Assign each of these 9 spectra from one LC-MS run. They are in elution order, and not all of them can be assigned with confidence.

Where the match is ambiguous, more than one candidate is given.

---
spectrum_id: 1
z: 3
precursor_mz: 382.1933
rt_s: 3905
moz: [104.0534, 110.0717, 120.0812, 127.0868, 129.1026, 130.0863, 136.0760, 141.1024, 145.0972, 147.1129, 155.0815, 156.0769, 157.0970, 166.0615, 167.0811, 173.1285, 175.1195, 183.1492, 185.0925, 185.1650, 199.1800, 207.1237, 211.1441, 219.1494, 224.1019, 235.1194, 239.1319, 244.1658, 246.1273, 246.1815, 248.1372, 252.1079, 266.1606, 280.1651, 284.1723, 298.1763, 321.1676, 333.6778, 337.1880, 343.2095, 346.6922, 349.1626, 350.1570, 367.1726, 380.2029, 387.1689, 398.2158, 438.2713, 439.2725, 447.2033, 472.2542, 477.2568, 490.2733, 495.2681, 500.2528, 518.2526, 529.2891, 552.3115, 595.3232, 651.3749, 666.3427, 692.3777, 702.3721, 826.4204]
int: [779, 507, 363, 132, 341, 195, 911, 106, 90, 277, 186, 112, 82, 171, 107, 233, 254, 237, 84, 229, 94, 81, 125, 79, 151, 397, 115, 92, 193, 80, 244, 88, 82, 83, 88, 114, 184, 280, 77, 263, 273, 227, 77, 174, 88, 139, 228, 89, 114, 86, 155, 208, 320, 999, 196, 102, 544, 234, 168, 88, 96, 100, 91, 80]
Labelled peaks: 147.1129 [y1], 284.1723 [y2], 398.2158 [y4], 495.2681 [y5], 248.1372 [y5++], 826.4204 [y8], 129.1026 [y1-H2O], 130.0863 [y1-NH3], 266.1606 [y2-H2O], 380.2029 [y4-H2O], 387.1689 [b4-H2O], 500.2528 [b5-H2O], 252.1079 [int(GGH)], 280.1651 [int(PSL-H2O)], 298.1763 [int(PSL)], 349.1626 [int(PGGH)], 104.0534 [imm M], 110.0717 [imm H], 136.0760 [imm Y]
Best candidate: YGPSLMPGGHK picked at isotope +1
Match confidence: 99%
Bonds covered: 5 of 10
From protein: 6-phosphogluconate dehydrogenase, decarboxylating (pgd, F1Q883)
Residues the ladder does not order: Y1-P3, S4-M6

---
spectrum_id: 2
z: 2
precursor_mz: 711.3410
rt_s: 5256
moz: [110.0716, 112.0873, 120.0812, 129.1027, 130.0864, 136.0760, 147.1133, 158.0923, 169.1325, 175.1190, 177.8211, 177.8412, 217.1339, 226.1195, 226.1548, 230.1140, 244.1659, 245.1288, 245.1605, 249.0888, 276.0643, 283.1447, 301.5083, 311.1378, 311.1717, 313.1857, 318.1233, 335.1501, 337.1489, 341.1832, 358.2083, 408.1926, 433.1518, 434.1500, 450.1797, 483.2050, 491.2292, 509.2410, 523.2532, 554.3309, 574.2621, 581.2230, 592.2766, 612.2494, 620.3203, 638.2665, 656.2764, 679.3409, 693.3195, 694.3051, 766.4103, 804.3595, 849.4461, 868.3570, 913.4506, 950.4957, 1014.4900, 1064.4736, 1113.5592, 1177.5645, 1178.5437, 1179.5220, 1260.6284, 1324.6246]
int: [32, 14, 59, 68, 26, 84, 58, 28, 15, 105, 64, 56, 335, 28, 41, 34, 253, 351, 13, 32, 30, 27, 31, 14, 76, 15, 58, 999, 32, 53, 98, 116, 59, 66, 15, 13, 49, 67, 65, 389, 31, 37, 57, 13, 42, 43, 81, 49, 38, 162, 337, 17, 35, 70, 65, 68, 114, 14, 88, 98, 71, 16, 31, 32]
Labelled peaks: 147.1133 [y1], 244.1659 [y2], 358.2083 [y3], 554.3309 [y5], 766.4103 [y7], 913.4506 [y8], 1014.4900 [y9], 1177.5645 [y10], 1324.6246 [y11], 245.1288 [b2], 408.1926 [b3], 509.2410 [b4], 656.2764 [b5], 868.3570 [b7], 1064.4736 [b9], 129.1027 [y1-H2O], 130.0864 [y1-NH3], 226.1548 [y2-H2O], 341.1832 [y3-NH3], 849.4461 [y8-CH4SO], 950.4957 [y9-CH4SO], 1113.5592 [y10-CH4SO], 1260.6284 [y11-CH4SO], 491.2292 [b4-H2O], 592.2766 [b5-CH4SO], 638.2665 [b5-H2O], 804.3595 [b7-CH4SO], 217.1339 [a2], 679.3409 [prec-CH4SO++], 249.0888 [int(TM(+15.99))], 283.1447 [int(FY-CO)], 311.1378 [int(FY)], 311.1717 [int(PVN)], 523.2532 [int(PDPVN)], 120.0812 [imm F], 136.0760 [imm Y]
Best candidate: PFYTM(+15.99)PDPVNPK
Match confidence: 99%
Bonds covered: 9 of 11
Residues the ladder does not order: P6-D7, P8-V9

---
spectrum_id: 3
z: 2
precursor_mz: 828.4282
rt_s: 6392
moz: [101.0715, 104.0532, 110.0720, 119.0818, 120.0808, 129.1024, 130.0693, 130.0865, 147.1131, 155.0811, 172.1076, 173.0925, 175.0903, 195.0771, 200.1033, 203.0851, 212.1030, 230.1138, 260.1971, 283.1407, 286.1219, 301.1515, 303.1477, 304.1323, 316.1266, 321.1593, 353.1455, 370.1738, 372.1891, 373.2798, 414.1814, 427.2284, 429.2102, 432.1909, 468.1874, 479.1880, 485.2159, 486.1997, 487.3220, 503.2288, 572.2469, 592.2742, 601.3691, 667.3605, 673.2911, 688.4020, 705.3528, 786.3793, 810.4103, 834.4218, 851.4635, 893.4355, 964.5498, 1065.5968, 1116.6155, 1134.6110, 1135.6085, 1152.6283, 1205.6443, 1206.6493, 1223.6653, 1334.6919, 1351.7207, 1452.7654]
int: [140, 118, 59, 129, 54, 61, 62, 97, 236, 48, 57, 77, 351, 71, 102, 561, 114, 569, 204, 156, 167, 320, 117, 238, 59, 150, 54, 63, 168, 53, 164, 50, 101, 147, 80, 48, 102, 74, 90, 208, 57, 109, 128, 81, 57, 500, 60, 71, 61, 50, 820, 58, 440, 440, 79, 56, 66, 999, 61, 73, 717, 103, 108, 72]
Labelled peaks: 147.1131 [y1], 260.1971 [y2], 373.2798 [y3], 487.3220 [y4], 601.3691 [y5], 688.4020 [y6], 851.4635 [y7], 964.5498 [y8], 1065.5968 [y9], 1152.6283 [y10], 1223.6653 [y11], 1351.7207 [y12], 1452.7654 [y13], 203.0851 [b2], 304.1323 [b3], 432.1909 [b4], 503.2288 [b5], 129.1024 [y1-H2O], 130.0865 [y1-NH3], 1134.6110 [y10-H2O], 1135.6085 [y10-NH3], 1205.6443 [y11-H2O], 1206.6493 [y11-NH3], 1334.6919 [y12-NH3], 667.3605 [y12-H2O++], 286.1219 [b3-H2O], 414.1814 [b4-H2O], 485.2159 [b5-H2O], 486.1997 [b5-NH3], 572.2469 [b6-H2O], 673.2911 [b7-H2O], 786.3793 [b8-H2O], 175.0903 [a2], 155.0811 [int(AT-H2O)], 172.1076 [int(QA-CO)], 173.0925 [int(AT)], 200.1033 [int(QA)], 212.1030 [int(TQ-H2O)], 230.1138 [int(TQ)], 283.1407 [int(ATQ-H2O)], 301.1515 [int(ATQ)], 316.1266 [int(SNN)], 372.1891 [int(ATQA)], 429.2102 [int(SNNI)], 479.1880 [int(YSNN)], 101.0715 [imm Q], 104.0532 [imm M]
Best candidate: MATQASTLYSNNIIK picked at isotope +1
Match confidence: 99%
Bonds covered: 13 of 14
From protein: NAD(P) transhydrogenase, mitochondrial (NNT, A0A8V0YP51)
Residues the ladder does not order: M1-A2

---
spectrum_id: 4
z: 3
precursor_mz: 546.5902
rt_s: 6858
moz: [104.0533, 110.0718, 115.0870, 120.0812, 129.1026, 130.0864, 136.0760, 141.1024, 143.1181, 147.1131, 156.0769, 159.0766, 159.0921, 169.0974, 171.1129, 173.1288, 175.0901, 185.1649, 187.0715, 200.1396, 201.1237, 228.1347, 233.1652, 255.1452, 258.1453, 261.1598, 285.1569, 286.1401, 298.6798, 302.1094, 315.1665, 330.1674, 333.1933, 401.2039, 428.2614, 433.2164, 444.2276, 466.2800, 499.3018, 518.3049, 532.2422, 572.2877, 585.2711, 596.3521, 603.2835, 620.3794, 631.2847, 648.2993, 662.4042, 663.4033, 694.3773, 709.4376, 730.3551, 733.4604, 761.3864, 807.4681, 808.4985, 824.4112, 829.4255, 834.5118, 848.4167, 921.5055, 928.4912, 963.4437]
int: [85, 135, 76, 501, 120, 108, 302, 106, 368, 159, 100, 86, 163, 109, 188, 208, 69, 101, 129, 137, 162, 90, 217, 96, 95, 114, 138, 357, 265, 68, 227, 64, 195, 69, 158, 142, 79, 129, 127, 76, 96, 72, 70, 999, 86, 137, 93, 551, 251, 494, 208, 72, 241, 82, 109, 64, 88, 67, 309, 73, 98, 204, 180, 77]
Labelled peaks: 147.1131 [y1], 333.1933 [y2], 648.2993 [y5], 761.3864 [y6], 848.4167 [y7], 963.4437 [y8], 532.2422 [b5], 603.2835 [b6], 129.1026 [y1-H2O], 130.0864 [y1-NH3], 444.2276 [y3-H2O], 585.2711 [b6-H2O], 175.0901 [a2], 104.0533 [imm M], 159.0921 [imm W]
Best candidate: MATEVAADSLGEEWK picked at isotope +1
Match confidence: 99%
Bonds covered: 8 of 14
Residues the ladder does not order: M1-V5, G11-E13

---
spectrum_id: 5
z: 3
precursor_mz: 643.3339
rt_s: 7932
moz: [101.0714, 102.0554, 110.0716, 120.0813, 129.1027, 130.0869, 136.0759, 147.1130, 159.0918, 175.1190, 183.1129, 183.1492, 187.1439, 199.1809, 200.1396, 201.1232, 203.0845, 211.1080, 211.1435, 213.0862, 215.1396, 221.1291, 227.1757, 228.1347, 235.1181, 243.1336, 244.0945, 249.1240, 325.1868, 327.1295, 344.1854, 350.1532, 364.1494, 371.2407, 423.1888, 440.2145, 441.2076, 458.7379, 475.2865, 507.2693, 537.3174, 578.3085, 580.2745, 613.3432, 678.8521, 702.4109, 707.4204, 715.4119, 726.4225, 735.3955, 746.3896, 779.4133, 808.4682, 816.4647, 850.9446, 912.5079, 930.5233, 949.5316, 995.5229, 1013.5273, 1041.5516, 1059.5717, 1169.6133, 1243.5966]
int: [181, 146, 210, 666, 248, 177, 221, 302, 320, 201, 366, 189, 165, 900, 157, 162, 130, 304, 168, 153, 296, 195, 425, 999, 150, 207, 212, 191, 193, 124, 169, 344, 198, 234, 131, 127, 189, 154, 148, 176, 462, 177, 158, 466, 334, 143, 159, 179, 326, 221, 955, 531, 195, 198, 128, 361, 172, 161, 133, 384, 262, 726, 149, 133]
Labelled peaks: 147.1130 [y1], 779.4133 [y6], 458.7379 [y7++], 1013.5273 [y8], 507.2693 [y8++], 678.8521 [y11++], 735.3955 [y12++], 228.1347 [b2], 129.1027 [y1-H2O], 130.0869 [y1-NH3], 715.4119 [y6-CH4SO], 949.5316 [y8-CH4SO], 211.1080 [b2-NH3], 440.2145 [b4-H2O], 200.1396 [a2], 101.0714 [imm Q], 102.0554 [imm E], 110.0716 [imm H], 120.0813 [imm F]
Best candidate: LNETILETPHPLM(+15.99)FQK picked at isotope +1
Match confidence: 90%
Bonds covered: 7 of 15
From protein: Regulator of G protein signaling 10 (RGS10, A0A1L1RQE4)
Residues the ladder does not order: L1-N2, E3-T4, L6-T8, P11-Q15

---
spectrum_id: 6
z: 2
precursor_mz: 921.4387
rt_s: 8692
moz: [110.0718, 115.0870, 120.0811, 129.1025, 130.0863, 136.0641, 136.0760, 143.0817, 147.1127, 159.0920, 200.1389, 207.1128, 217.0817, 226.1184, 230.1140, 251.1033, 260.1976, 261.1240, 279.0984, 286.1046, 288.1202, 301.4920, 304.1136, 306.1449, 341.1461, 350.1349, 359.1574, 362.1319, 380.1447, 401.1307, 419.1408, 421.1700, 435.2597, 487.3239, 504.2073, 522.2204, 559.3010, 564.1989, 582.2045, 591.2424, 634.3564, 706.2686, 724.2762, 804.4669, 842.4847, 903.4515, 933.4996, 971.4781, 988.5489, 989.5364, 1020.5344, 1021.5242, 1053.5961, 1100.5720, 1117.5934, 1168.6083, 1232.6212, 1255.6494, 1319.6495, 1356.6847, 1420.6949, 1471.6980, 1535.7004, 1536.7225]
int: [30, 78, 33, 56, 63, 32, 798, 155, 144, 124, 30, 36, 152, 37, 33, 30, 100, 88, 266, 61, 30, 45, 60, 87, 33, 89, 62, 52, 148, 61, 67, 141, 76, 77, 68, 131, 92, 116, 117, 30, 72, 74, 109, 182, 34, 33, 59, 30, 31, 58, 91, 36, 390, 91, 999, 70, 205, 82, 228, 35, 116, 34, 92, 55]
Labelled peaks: 147.1127 [y1], 260.1976 [y2], 487.3239 [y4], 634.3564 [y5], 804.4669 [y7], 933.4996 [y8], 1020.5344 [y9], 1117.5934 [y10], 559.3010 [y10++], 1232.6212 [y11], 1319.6495 [y12], 1420.6949 [y13], 143.0817 [b2], 306.1449 [b3], 421.1700 [b4], 522.2204 [b5], 724.2762 [b7], 129.1025 [y1-H2O], 130.0863 [y1-NH3], 1053.5961 [y10-CH4SO], 1100.5720 [y10-NH3], 1255.6494 [y12-CH4SO], 504.2073 [b5-H2O], 591.2424 [b6-H2O], 706.2686 [b7-H2O], 115.0870 [a2], 217.0817 [int(DT)], 251.1033 [int(YD-CO)], 279.0984 [int(YD)], 286.1046 [int(DTS-H2O)], 304.1136 [int(DTS)], 350.1349 [int(AYD)], 362.1319 [int(YDT-H2O)], 380.1447 [int(YDT)], 419.1408 [int(DTSD)], 136.0760 [imm Y]
Best candidate: AAYDTSDPSEGLM(+15.99)NLLK picked at isotope +1
Match confidence: 99%
Bonds covered: 13 of 16
From protein: Calcyclin-binding protein (CACYBP, A0A8V0YGN9)
Residues the ladder does not order: G11-L12, N14-L15

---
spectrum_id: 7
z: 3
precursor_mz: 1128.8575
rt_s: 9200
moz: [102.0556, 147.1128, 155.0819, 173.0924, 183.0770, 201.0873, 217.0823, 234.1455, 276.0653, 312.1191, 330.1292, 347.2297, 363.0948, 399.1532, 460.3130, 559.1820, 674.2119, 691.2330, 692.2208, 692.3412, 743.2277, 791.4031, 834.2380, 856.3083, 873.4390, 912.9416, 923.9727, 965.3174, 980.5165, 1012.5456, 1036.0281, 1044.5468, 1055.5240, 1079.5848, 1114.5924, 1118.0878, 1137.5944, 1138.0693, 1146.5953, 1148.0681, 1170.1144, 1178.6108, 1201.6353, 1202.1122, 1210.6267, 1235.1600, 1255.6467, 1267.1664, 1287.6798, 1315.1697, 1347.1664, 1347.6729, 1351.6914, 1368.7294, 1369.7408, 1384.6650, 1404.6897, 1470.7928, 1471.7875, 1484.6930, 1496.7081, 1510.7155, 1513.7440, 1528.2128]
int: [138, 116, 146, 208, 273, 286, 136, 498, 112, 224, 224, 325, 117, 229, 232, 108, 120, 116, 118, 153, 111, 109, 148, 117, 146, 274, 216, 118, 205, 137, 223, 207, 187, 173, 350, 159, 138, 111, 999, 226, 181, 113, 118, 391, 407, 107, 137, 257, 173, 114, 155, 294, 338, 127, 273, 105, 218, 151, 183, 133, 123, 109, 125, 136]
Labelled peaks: 147.1128 [y1], 234.1455 [y2], 347.2297 [y3], 460.3130 [y4], 1079.5848 [y11], 1351.6914 [y15], 873.4390 [y18++], 923.9727 [y19++], 980.5165 [y20++], 1044.5468 [y21++], 1118.0878 [y22++], 1146.5953 [y23++], 1210.6267 [y24++], 1267.1664 [y25++], 1347.1664 [y26++], 1404.6897 [y27++], 1484.6930 [y28++], 1528.2128 [y29++], 201.0873 [b2], 330.1292 [b3], 692.2208 [b6], 965.3174 [b8], 1012.5456 [y21-CH4SO++], 1036.0281 [y21-NH3++], 1114.5924 [y23-CH4SO++], 1137.5944 [y23-H2O++], 1138.0693 [y23-NH3++], 1202.1122 [y24-NH3++], 1235.1600 [y25-CH4SO++], 1315.1697 [y26-CH4SO++], 183.0770 [b2-H2O], 312.1191 [b3-H2O], 399.1532 [b4-H2O], 559.1820 [b5-H2O], 674.2119 [b6-H2O], 834.2380 [b7-H2O], 102.0556 [a1], 173.0924 [a2], 217.0823 [int(ES)], 276.0653 [int(C(+57.02)D)], 363.0948 [int(SC(+57.02)D)], 1347.6729 [y26++ isotope]
Best candidate: EAESC(+57.02)DC(+57.02)LQGFQLTH(+57.02)SLGGGTGSGM(+15.99)GTLLISK
Match confidence: 35%
Lower-ranked matches: EAESC(+57.02)DC(+57.02)LQGFQLTH(+57.02)SLGGGTGSGM(+15.99)GTLLLSK (prob. 35%)
Leucine and isoleucine cannot be told apart here.

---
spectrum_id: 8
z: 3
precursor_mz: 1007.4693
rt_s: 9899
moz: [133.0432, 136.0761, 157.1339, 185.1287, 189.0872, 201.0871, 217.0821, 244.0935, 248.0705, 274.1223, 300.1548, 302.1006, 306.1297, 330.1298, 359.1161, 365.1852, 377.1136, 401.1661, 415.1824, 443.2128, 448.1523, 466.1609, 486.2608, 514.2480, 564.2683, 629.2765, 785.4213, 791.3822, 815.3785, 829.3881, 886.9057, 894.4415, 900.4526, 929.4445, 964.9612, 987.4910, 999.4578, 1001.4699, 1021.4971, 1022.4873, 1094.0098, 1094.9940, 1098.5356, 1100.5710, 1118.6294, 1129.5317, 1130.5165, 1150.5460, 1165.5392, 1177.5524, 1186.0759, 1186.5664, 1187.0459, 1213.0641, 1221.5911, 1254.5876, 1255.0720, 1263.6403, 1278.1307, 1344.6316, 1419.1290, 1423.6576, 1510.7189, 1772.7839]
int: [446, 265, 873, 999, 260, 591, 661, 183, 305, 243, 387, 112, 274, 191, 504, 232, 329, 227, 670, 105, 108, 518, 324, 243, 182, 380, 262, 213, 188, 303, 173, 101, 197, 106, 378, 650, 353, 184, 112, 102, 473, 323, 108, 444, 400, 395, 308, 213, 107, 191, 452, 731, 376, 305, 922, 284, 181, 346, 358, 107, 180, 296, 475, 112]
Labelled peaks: 306.1297 [y3], 466.1609 [y4], 185.1287 [b2], 300.1548 [b3], 415.1824 [b4], 514.2480 [b5], 629.2765 [b6], 999.4578 [b9], 1098.5356 [b10], 1094.0098 [b21++], 1150.5460 [b22++], 1186.0759 [b23++], 1221.5911 [b24++], 1278.1307 [b25++], 201.0871 [y2-H2O], 448.1523 [y4-H2O], 1177.5524 [b23-NH3++], 1213.0641 [b24-NH3++], 157.1339 [a2], 1001.4699 [prec-H2O+++], 189.0872 [int(SE-CO)], 217.0821 [int(SE)], 244.0935 [int(NE)], 248.0705 [int(C(+57.02)S)], 274.1223 [int(LC(+57.02))], 302.1006 [int(ADD)], 330.1298 [int(DDV)], 377.1136 [int(C(+57.02)SE)], 401.1661 [int(ADDV)], 443.2128 [int(DVDL)], 133.0432 [imm C(cam)]
Best candidate: LADDVDLEQVANETHGHVGADLAALC(+57.02)SEA
Match confidence: 90%
Bonds covered: 13 of 28
Residues the ladder does not order: L1-A2, L7-Q9, A11-D21, S27-A29

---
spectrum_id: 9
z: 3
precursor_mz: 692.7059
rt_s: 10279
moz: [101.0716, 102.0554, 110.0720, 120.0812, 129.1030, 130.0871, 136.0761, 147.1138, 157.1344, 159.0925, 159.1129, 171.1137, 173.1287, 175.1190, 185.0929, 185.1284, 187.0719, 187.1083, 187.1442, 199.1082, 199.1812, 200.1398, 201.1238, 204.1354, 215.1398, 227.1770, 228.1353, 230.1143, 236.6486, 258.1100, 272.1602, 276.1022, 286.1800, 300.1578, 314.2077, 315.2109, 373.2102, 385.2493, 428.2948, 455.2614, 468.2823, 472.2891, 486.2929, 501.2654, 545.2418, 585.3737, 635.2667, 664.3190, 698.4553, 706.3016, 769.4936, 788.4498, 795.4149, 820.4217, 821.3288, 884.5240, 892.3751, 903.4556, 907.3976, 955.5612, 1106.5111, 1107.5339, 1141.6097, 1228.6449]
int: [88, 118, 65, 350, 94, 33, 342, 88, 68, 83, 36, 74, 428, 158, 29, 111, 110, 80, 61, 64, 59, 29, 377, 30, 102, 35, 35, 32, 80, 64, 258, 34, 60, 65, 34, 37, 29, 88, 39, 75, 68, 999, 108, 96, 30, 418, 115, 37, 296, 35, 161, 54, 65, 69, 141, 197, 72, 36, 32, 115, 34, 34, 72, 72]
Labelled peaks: 175.1190 [y1], 472.2891 [y4], 236.6486 [y4++], 585.3737 [y5], 698.4553 [y6], 769.4936 [y7], 884.5240 [y8], 955.5612 [y9], 1141.6097 [y11], 1228.6449 [y12], 795.4149 [y15++], 201.1238 [b2], 272.1602 [b3], 385.2493 [b4], 486.2929 [b5], 455.2614 [y4-NH3], 228.1353 [y4-NH3++], 468.2823 [b5-H2O], 173.1287 [a2], 157.1344 [int(AL-CO)], 171.1137 [int(VA)], 185.0929 [int(PS)], 185.1284 [int(AL)], 187.0719 [int(GE)], 187.1442 [int(LT-CO)], 199.1082 [int(TP)], 199.1812 [int(LL-CO)], 215.1398 [int(LT)], 227.1770 [int(LL)], 258.1100 [int(GEA)], 300.1578 [int(TPT)], 635.2667 [int(PTYSGE)], 102.0554 [imm E], 136.0761 [imm Y]
Best candidate: TVALTPTYSGEADALLPSLR picked at isotope +1
Match confidence: 99%
Bonds covered: 13 of 19
From protein: Alsin Rho guanine nucleotide exchange factor ALS2 (ALS2, A0A8V1A5Z0)
Residues the ladder does not order: T1-V2, P6-Y8, G10-E11, P17-L19

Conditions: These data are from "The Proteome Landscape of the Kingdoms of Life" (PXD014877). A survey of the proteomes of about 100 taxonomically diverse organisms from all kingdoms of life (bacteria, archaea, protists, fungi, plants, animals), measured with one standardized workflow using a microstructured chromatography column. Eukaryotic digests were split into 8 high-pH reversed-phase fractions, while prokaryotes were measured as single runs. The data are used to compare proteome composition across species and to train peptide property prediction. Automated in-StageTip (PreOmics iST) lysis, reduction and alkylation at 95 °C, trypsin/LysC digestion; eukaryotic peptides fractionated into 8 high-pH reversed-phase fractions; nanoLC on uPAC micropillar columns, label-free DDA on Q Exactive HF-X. Sample conditions: organism: Gallus gallus; fraction: high-pH fraction 7. The enzyme used for digestion was trypsin. Fragmentation = HCD.